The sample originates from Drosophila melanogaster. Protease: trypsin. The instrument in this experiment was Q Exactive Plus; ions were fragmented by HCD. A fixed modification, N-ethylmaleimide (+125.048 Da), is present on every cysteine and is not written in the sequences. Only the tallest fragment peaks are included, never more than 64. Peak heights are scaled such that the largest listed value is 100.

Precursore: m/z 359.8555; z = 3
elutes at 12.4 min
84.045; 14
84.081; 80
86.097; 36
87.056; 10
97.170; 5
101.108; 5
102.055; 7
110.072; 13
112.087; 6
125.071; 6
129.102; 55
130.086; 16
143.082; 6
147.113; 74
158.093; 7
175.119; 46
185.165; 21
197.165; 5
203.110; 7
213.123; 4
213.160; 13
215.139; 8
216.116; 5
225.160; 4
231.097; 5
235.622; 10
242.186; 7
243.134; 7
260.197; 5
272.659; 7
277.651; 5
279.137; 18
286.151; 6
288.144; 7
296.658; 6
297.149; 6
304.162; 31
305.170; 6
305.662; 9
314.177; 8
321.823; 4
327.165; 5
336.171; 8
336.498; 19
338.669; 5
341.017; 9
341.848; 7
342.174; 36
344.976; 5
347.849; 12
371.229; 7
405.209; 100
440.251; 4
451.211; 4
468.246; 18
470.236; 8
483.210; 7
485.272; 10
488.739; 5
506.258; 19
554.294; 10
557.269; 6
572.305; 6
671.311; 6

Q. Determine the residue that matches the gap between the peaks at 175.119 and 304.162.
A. Gap 129.043: glutamate (E), residue mass 129.043.

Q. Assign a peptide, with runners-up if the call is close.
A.
1. KLENSTTER | confident

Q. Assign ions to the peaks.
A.
405.209  y3
84.081  imm K-NH3
175.119  y1
86.097  imm L/I
304.162  y2
506.258  y4
468.246  b4-NH3
84.045  imm E-H2O
485.272  b4
87.056  imm N
554.294  b5-H2O
371.229  b3
102.055  imm E
203.110  y3^2
242.186  b2
288.144  y5-H2O^2
158.093  y1-NH3
297.149  y5^2
572.305  b5
286.151  y2-H2O
112.087  imm R-NH3
101.108  a1
277.651  b5-H2O^2
225.160  b2-NH3

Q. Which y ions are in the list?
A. y1, y2, y3, y4 and y5.

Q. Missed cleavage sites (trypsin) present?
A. 1, namely after K1.